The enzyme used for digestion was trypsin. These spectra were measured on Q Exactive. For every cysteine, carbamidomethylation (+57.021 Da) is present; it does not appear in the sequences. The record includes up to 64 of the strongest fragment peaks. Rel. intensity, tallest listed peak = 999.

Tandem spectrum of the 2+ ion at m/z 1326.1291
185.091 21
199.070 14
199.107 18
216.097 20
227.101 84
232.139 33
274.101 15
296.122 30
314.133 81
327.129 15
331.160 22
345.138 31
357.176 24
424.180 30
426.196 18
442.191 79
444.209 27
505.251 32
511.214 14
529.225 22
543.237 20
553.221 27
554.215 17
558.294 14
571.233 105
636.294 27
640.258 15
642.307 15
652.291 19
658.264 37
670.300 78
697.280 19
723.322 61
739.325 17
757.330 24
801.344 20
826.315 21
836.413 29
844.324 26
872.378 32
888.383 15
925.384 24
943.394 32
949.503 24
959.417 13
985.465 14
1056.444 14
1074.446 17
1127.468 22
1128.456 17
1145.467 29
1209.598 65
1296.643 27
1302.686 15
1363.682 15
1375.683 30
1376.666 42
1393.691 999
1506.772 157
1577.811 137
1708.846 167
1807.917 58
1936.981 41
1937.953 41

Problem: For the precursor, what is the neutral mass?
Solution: A neutral mass of 2650.244 Da follows from (m/z − 1.00728) × 2.

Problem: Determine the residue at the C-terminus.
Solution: R, arginine.

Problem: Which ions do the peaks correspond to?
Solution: y2 +GR (232.14), y4 +CI (505.25), y5 +M (636.29), y6 +S (723.32), y7 +L (836.41), y8 +L (949.50), y10 +PY (1209.60), y11 +S (1296.64), y12 +P (1393.69), y13 +I (1506.77), y14 +A (1577.81), y15 +M (1708.85), y16 +V (1807.92), y17 +E (1936.98), b3 +GES (274.10), b8 (844.32), b9 +V (943.39), b10 +M (1074.45), b11 +A (1145.47), y12-H2O (1375.68), y12-NH3 (1376.67), b7-H2O (697.28), b8-H2O (826.32), b9-H2O (925.38), b11-H2O (1127.47), b11-NH3 (1128.46), internal SP (185.09), internal PE-CO (199.11), internal SQ (216.10), internal PE (227.10), internal ESP-H2O (296.12), internal ESP (314.13), internal ESQ-H2O (327.13), internal ESQ (345.14), internal QEV (357.18), internal PESQ (442.19), internal SQEV (444.21), internal PESQE (571.23), internal PESQEV (670.30)

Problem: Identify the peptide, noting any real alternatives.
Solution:
* GESPESQEVMAIPSPYLLSMCIGR 0.99

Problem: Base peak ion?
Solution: The signal at m/z 1393.691 is annotated y12: the last 12 residues (PSPYLLSMCIGR), charge 1+.

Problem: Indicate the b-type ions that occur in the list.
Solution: b3, b8, b9, b10 and b11.